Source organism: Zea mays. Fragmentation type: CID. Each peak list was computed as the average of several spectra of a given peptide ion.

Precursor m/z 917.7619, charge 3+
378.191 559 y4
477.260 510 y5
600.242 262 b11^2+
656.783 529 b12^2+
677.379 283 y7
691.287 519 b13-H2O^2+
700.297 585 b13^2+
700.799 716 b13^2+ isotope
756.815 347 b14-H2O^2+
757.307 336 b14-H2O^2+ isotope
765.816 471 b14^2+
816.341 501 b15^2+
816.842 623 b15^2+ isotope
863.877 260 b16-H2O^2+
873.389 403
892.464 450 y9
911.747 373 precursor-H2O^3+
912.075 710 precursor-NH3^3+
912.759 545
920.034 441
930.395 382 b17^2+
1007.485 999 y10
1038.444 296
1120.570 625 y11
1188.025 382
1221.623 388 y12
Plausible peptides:
* GHGYHTDGLTC[Carbamidomethyl]LSMTLDSQTVVSGSK, probability 0.90
Modifications: carbamidomethylation on C11; Calculated mass: 2750.2640 Da; Intensity explained: 83%; Cleavages seen: 10 of 25; Order not fixed by the main ion series: G1-C11, S18-Q19, T20-V21, S23-K26